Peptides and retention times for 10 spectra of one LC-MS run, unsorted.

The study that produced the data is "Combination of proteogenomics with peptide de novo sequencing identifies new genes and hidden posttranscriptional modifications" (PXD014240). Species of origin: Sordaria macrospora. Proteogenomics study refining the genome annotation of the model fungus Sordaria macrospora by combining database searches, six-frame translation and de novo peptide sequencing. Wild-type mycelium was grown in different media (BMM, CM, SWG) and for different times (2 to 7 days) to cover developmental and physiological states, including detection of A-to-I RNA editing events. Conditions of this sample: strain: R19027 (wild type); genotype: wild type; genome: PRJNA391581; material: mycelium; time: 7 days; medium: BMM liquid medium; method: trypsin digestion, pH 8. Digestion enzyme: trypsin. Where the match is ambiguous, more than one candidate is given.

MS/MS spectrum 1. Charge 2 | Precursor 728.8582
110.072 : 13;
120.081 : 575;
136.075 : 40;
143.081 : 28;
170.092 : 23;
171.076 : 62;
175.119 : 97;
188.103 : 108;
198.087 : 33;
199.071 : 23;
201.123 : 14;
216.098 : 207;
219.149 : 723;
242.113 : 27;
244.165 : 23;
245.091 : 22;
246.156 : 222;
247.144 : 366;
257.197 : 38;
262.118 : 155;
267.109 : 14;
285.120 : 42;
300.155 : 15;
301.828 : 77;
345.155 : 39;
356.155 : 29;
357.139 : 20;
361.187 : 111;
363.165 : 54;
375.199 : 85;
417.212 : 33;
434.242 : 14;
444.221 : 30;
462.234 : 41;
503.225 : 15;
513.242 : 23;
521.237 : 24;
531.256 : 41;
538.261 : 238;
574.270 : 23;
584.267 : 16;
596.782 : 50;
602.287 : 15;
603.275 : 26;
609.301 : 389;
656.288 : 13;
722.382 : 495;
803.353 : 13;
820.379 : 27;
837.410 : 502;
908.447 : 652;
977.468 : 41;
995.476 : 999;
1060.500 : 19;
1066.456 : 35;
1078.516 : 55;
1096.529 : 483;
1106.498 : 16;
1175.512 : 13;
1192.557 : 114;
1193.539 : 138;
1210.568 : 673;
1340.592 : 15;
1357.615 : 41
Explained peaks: 175.119 -> y(1), 246.156 -> y(2), 375.199 -> y(3), 538.261 -> y(4), 609.301 -> y(5), 722.382 -> y(6), 837.410 -> y(7), 908.447 -> y(8), 995.476 -> y(9), 1096.529 -> y(10), 1210.568 -> y(11), 247.144 -> b(2), 361.187 -> b(3), 462.234 -> b(4), 521.237 -> y(4)-NH3, 820.379 -> y(7)-NH3, 977.468 -> y(9)-H2O, 1078.516 -> y(10)-H2O, 1192.557 -> y(11)-H2O, 596.782 -> y(11)-H2O++, 444.221 -> b(4)-H2O, 531.256 -> b(5)-H2O, 602.287 -> b(6)-H2O, 603.275 -> b(6)-NH3, 1193.539 -> b(11)-H2O, 219.149 -> a(2), 434.242 -> a(4), 188.103 -> int NT-CO, 198.087 -> int NT-H2O, 216.098 -> int NT, 262.118 -> int FN, 300.155 -> int ADL, 345.155 -> int FNT-H2O, 363.165 -> int FNT, 120.081 -> imm(F), 136.075 -> imm(Y)
Assignment: VFNTSADLAYEAR [0.99]
Elution time: 43.0 minutes

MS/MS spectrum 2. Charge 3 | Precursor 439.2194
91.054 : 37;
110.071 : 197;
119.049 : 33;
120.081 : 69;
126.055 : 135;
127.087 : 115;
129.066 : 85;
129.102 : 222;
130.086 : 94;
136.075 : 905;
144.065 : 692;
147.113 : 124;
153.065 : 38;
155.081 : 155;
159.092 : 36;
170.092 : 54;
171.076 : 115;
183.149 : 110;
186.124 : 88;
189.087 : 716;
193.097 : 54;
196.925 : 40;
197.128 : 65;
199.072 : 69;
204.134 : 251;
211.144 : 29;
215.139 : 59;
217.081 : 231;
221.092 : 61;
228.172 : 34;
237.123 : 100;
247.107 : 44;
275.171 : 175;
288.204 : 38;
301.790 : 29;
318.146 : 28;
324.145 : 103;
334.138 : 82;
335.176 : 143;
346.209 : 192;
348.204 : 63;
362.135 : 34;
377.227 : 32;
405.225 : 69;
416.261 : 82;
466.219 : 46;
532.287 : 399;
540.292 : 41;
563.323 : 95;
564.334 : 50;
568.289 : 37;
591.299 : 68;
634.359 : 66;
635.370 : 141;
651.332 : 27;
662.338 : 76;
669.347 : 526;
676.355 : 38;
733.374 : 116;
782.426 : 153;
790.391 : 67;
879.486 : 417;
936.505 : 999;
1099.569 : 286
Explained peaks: 147.113 -> y(1), 204.134 -> y(2), 275.171 -> y(3), 346.209 -> y(4), 532.287 -> y(5), 669.347 -> y(6), 335.176 -> y(6)++, 782.426 -> y(7), 879.486 -> y(8), 936.505 -> y(9), 1099.569 -> y(10), 217.081 -> b(2), 129.102 -> y(1)-H2O, 130.086 -> y(1)-NH3, 186.124 -> y(2)-H2O, 199.072 -> b(2)-H2O, 362.135 -> b(3)-H2O, 189.087 -> a(2), 127.087 -> int GP-CO, 129.066 -> int AG, 155.081 -> int GP, 183.149 -> int PL-CO, 193.097 -> int YG-CO, 211.144 -> int PL, 221.092 -> int YG, 318.146 -> int YGP, 324.145 -> int HW, 348.204 -> int PLH, 405.225 -> int GPLH, 466.219 -> int HWAA, 676.355 -> int PLHWAA, 110.071 -> imm(H), 136.075 -> imm(Y), 159.092 -> imm(W)
Assignment: DTYGPLHWAAGK [0.99]
Elution time: 44.4 minutes

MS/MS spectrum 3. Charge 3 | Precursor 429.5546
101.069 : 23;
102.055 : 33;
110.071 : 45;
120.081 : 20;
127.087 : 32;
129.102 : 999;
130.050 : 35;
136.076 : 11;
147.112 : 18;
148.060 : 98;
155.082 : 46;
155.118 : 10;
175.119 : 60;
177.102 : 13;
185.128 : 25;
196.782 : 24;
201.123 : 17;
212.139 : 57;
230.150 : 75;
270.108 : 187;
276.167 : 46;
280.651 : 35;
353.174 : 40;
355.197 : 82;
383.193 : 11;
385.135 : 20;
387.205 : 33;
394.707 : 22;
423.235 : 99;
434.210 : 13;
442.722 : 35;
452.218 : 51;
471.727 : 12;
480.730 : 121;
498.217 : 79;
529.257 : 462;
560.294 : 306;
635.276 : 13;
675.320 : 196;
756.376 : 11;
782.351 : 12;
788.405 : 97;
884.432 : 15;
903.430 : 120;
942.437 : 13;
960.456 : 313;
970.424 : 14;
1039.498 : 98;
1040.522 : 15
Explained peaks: 175.119 -> y(1), 276.167 -> y(2), 423.235 -> y(3), 560.294 -> y(4), 280.651 -> y(4)++, 675.320 -> y(5), 788.405 -> y(6), 394.707 -> y(6)++, 903.430 -> y(7), 452.218 -> y(7)++, 960.456 -> y(8), 480.730 -> y(8)++, 529.257 -> y(9)++, 353.174 -> y(9)+++, 230.150 -> b(2), 942.437 -> y(8)-H2O, 471.727 -> y(8)-H2O++, 1039.498 -> y(9)-H2O, 212.139 -> b(2)-H2O, 127.087 -> int PG-CO, 155.082 -> int PG, 270.108 -> int PGD, 383.193 -> int PGDI, 498.217 -> int PGDID, 635.276 -> int PGDIDH, 110.071 -> imm(H), 120.081 -> imm(F)
Assignment: TKPGDIDHFTR [0.99]
Elution time: 12.0 minutes

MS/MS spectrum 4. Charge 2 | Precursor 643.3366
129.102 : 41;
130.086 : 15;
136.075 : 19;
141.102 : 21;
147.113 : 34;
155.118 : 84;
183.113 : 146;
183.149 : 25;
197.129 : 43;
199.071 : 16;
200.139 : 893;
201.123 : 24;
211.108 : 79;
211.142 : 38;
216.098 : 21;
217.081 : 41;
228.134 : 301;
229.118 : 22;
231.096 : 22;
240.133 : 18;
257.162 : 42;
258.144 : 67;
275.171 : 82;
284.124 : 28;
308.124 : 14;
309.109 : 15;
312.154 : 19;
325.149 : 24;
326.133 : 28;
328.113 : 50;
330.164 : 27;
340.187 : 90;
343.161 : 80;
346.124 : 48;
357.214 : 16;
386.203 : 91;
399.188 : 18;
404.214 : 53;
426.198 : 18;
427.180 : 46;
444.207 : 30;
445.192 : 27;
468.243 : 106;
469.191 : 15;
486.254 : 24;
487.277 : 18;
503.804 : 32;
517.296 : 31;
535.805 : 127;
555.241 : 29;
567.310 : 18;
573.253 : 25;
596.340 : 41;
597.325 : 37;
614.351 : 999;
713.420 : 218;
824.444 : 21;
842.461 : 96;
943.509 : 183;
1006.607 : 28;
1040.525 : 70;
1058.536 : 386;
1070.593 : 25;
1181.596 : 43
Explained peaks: 147.113 -> y(1), 275.171 -> y(2), 404.214 -> y(3), 517.296 -> y(4), 614.351 -> y(5), 713.420 -> y(6), 357.214 -> y(6)++, 842.461 -> y(7), 943.509 -> y(8), 1058.536 -> y(9), 228.134 -> b(2), 343.161 -> b(3), 444.207 -> b(4), 573.253 -> b(5), 129.102 -> y(1)-H2O, 130.086 -> y(1)-NH3, 257.162 -> y(2)-H2O, 258.144 -> y(2)-NH3, 386.203 -> y(3)-H2O, 596.340 -> y(5)-H2O, 597.325 -> y(5)-NH3, 824.444 -> y(7)-H2O, 1040.525 -> y(9)-H2O, 211.108 -> b(2)-NH3, 325.149 -> b(3)-H2O, 326.133 -> b(3)-NH3, 426.198 -> b(4)-H2O, 427.180 -> b(4)-NH3, 555.241 -> b(5)-H2O, 200.139 -> a(2), 183.149 -> int PL-CO, 197.129 -> int VP, 199.071 -> int DT-H2O, 201.123 -> int LD-CO, 211.142 -> int PL, 217.081 -> int DT, 229.118 -> int LD, 231.096 -> int TE, 312.154 -> int LDT-H2O, 328.113 -> int DTE-H2O, 330.164 -> int LDT, 340.187 -> int PLE, 346.124 -> int DTE, 445.192 -> int DTEV, 468.243 -> int PLEQ
Assignment: NLDTEVPLEQK [0.99]
Elution time: 38.5 minutes

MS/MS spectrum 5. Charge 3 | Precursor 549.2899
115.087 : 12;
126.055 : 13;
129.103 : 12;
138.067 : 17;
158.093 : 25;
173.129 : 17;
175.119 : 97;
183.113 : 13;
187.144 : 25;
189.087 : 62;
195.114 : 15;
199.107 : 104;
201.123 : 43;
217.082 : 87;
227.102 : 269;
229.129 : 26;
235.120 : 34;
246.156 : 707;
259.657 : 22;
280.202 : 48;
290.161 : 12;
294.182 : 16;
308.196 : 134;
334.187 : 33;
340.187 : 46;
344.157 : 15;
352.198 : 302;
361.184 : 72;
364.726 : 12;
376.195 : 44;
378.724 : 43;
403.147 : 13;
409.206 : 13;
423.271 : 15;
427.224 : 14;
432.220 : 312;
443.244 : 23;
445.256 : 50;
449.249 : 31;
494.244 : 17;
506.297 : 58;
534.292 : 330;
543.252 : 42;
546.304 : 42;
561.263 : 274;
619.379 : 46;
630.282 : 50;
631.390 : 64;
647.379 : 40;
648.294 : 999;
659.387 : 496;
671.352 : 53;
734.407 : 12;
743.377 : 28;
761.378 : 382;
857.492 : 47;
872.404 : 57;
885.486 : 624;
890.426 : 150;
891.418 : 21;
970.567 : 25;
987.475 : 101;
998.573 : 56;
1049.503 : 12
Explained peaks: 175.119 -> y(1), 246.156 -> y(2), 361.184 -> y(3), 432.220 -> y(4), 561.263 -> y(5), 648.294 -> y(6), 761.378 -> y(7), 890.426 -> y(8), 987.475 -> y(9), 494.244 -> y(9)++, 352.198 -> b(3), 449.249 -> b(4), 546.304 -> b(5), 659.387 -> b(6), 378.724 -> b(7)++, 885.486 -> b(8), 443.244 -> b(8)++, 998.573 -> b(9), 158.093 -> y(1)-NH3, 229.129 -> y(2)-NH3, 344.157 -> y(3)-NH3, 543.252 -> y(5)-H2O, 630.282 -> y(6)-H2O, 872.404 -> y(8)-H2O, 334.187 -> b(3)-H2O, 534.292 -> b(10)-H2O++, 187.144 -> a(2), 631.390 -> a(6), 857.492 -> a(8), 970.567 -> a(9), 173.129 -> int IS-CO, 183.113 -> int IS-H2O, 189.087 -> int SE-CO, 195.114 -> int PP, 199.107 -> int PE-CO, 201.123 -> int IS, 217.082 -> int SE, 227.102 -> int PE, 235.120 -> int HP, 308.196 -> int PPL, 340.187 -> int LPE, 403.147 -> int SEAD, 445.256 -> int LHPP, 647.379 -> int PPLPEI
Assignment: TLHPPLPEISEADAR [0.99]
Elution time: 46.3 minutes

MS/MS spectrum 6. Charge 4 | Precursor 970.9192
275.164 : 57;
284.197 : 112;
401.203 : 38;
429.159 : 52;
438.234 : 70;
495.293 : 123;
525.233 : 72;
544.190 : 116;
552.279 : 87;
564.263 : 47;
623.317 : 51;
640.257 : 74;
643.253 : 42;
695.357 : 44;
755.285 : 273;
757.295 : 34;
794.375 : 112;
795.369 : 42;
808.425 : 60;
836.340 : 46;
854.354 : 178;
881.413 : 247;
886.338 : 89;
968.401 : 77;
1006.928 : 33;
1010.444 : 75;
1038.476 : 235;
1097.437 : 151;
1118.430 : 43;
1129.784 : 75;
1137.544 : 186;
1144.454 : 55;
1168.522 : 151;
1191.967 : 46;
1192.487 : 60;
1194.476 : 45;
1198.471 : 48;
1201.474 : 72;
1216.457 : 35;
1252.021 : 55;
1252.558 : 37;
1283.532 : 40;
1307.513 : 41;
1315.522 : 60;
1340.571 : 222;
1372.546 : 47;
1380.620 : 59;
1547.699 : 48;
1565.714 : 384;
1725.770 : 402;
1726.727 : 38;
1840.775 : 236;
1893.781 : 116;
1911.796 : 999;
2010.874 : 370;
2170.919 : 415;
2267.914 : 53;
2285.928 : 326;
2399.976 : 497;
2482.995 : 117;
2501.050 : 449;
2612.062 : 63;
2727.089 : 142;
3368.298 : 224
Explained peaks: 438.234 -> y(3), 552.279 -> y(4), 623.317 -> y(5), 794.375 -> y(7), 881.413 -> y(8), 1010.444 -> y(9), 1168.522 -> y(11), 1283.532 -> y(12), 1340.571 -> y(13), 1565.714 -> y(15), 1725.770 -> y(16), 1840.775 -> y(17), 1911.796 -> y(18), 2010.874 -> y(19), 2170.919 -> y(20), 2285.928 -> y(21), 2399.976 -> y(22), 2501.050 -> y(23), 1315.522 -> y(24)++, 1372.546 -> y(25)++, 284.197 -> b(3), 495.293 -> b(5), 808.425 -> b(8), 1038.476 -> b(10), 1137.544 -> b(11), 1380.620 -> b(13), 1547.699 -> y(15)-H2O, 1893.781 -> y(18)-H2O, 2267.914 -> y(21)-H2O, 1191.967 -> y(22)-NH3++, 2482.995 -> y(23)-H2O, 2612.062 -> y(24)-H2O, 2727.089 -> y(25)-NH3, 3368.298 -> y(31)-H2O, 429.159 -> int PSED, 525.233 -> int PNPSE, 544.190 -> int PSEDD, 640.257 -> int PNPSED, 643.253 -> int PSEDDV
Assignment: IAVPNPSEDDVNETNDC[+57.0215]VADC[+57.0215]PKGDGTESGNANYQK [0.99]
Elution time: 41.3 minutes

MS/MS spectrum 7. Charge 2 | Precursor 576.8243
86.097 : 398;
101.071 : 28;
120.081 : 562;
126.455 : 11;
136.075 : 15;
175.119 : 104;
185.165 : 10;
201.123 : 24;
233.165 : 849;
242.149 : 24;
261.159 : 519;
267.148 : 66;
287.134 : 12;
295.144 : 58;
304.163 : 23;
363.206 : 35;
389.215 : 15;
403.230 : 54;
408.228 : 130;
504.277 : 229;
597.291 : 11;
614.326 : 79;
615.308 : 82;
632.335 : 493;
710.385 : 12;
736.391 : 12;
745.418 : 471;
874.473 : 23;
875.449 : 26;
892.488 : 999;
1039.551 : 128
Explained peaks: 175.119 -> y(1), 304.163 -> y(2), 403.230 -> y(3), 504.277 -> y(4), 632.335 -> y(5), 745.418 -> y(6), 892.488 -> y(7), 1039.551 -> y(8), 261.159 -> b(2), 408.228 -> b(3), 287.134 -> y(2)-NH3, 614.326 -> y(5)-H2O, 615.308 -> y(5)-NH3, 874.473 -> y(7)-H2O, 233.165 -> a(2), 201.123 -> int TV, 242.149 -> int LQ, 267.148 -> int FF-CO, 295.144 -> int FF, 389.215 -> int FLQ, 86.097 -> imm(L/I), 101.071 -> imm(Q), 120.081 -> imm(F)
Assignment: LFFLQTVER [0.99]
Elution time: 65.3 minutes

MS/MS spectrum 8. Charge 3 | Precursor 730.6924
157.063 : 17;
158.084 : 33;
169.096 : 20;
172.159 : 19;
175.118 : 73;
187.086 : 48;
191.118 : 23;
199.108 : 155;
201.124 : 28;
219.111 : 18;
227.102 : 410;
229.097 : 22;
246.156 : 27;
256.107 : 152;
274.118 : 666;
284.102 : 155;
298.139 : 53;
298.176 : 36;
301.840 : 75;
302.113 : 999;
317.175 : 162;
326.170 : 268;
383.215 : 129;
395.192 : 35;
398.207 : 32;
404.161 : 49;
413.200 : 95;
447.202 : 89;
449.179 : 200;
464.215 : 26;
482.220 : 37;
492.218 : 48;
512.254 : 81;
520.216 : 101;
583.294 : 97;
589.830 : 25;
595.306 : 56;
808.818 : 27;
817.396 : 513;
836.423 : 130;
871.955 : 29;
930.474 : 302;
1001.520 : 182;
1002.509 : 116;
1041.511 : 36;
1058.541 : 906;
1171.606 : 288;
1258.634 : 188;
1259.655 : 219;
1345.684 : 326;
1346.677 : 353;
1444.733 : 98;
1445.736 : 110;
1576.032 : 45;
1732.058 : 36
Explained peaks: 175.118 -> y(1), 246.156 -> y(2), 383.215 -> y(3), 512.254 -> y(4), 583.294 -> y(5), 817.396 -> y(7), 930.474 -> y(8), 1001.520 -> y(9), 1058.541 -> y(10), 1171.606 -> y(11), 1258.634 -> y(12), 1345.684 -> y(13), 1444.733 -> y(14), 302.113 -> b(2), 449.179 -> b(3), 520.216 -> b(4), 1041.511 -> y(10)-NH3, 284.102 -> b(2)-H2O, 274.118 -> a(2), 169.096 -> int AP, 191.118 -> int FA-CO, 199.108 -> int PE-CO, 201.124 -> int SL, 219.111 -> int FA, 227.102 -> int PE, 298.139 -> int APE, 326.170 -> int PEV, 413.200 -> int PEVS, 1346.677 -> y(13) isotope, 1445.736 -> y(14) isotope
Assignment: N[+0.9840]WFAPEVSSLGALSFAEHAR [0.98]
Elution time: 94.4 minutes

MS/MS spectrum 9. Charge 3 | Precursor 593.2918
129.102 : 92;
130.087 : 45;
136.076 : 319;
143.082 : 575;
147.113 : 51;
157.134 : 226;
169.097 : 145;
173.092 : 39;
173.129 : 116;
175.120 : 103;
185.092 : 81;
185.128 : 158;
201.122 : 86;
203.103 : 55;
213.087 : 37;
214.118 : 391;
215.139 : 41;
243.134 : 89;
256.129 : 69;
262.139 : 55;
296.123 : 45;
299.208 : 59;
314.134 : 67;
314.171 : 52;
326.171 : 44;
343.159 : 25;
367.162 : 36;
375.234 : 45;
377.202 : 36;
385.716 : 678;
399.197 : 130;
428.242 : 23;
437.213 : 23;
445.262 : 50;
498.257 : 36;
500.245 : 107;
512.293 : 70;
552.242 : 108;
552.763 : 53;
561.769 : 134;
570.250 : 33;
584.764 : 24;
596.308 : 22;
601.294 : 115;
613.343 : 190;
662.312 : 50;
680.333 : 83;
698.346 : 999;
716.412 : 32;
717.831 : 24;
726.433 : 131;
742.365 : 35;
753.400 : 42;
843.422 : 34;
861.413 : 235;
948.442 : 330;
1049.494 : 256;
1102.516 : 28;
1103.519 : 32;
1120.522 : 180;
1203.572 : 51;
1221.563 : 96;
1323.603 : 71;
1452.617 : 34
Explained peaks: 147.113 -> y(1), 262.139 -> y(2), 399.197 -> y(3), 500.245 -> y(4), 601.294 -> y(5), 698.346 -> y(6), 861.413 -> y(7), 948.442 -> y(8), 1049.494 -> y(9), 1120.522 -> y(10), 1221.563 -> y(11), 143.082 -> b(2), 214.118 -> b(3), 129.102 -> y(1)-H2O, 130.087 -> y(1)-NH3, 680.333 -> y(6)-H2O, 1102.516 -> y(10)-H2O, 1203.572 -> y(11)-H2O, 717.831 -> y(13)-NH3++, 157.134 -> int AL-CO, 173.092 -> int TA, 185.092 -> int TT-H2O, 185.128 -> int AL, 203.103 -> int TT, 215.139 -> int LE-CO, 243.134 -> int LE, 314.171 -> int ALE, 437.213 -> int PTTH, 552.242 -> int PTTHD, 136.076 -> imm(Y), 1103.519 -> y(10)-H2O isotope
Assignment: AAALETTATSYPTTHDK [0.99]
Elution time: 22.7 minutes

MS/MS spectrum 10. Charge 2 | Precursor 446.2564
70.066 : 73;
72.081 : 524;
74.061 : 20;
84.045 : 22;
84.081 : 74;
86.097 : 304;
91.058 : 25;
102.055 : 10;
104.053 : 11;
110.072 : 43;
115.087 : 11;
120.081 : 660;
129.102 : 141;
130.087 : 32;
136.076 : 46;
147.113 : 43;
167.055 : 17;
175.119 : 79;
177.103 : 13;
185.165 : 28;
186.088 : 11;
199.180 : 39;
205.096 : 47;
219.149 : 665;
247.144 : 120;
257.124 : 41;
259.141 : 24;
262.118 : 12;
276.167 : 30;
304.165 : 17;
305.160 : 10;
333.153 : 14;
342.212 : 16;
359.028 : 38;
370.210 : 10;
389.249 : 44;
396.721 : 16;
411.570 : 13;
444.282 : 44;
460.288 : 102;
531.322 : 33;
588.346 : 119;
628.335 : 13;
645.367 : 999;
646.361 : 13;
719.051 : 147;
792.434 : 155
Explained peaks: 175.119 -> y(1), 276.167 -> y(2), 389.249 -> y(3), 460.288 -> y(4), 531.322 -> y(5), 588.346 -> y(6), 645.367 -> y(7), 792.434 -> y(8), 396.721 -> y(8)++, 247.144 -> b(2), 304.165 -> b(3), 259.141 -> y(2)-NH3, 628.335 -> y(7)-NH3, 219.149 -> a(2), 177.103 -> int FG-CO, 186.088 -> int GGA, 205.096 -> int FG, 257.124 -> int GGAA, 262.118 -> int FGG, 333.153 -> int FGGA, 72.081 -> imm(V), 74.061 -> imm(T), 86.097 -> imm(L/I), 120.081 -> imm(F)
Assignment: VFGGAAITR [0.99]
Elution time: 25.3 minutes